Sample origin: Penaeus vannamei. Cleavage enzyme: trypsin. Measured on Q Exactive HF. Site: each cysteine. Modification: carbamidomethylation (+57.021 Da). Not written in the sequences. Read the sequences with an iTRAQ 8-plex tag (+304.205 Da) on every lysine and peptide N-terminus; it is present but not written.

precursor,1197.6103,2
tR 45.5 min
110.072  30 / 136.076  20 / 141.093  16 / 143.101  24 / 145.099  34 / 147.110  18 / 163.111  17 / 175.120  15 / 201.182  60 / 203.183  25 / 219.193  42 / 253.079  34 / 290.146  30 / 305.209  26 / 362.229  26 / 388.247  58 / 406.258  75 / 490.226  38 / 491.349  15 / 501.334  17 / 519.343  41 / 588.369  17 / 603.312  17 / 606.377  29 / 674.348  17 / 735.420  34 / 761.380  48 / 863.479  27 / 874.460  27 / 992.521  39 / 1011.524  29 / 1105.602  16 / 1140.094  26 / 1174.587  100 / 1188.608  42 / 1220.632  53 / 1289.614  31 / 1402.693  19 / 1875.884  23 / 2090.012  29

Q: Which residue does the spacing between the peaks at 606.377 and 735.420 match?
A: The distance between the peaks is 129.043, which fits the residue mass of glutamate (E), 129.043.

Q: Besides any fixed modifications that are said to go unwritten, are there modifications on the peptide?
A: No modification to report.

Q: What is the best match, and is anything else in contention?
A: TLSEQEIDYHLSAIAERD - 0.99

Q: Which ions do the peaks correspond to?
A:
y2	290.146
y4	490.226
y5	603.312
y6	674.348
y7	761.380
y8	874.460
y9	1011.524
y10	1174.587
y11	1289.614
y12	1402.693
y16	1875.884
b1	406.258
b2	519.343
b3	606.377
b4	735.420
b5	863.479
b6	992.521
b7	1105.602
b8	1220.632
b2-H2O	501.334
b3-H2O	588.369
a2	491.349
prec-H2O++	1188.608
imm H	110.072
imm Y	136.076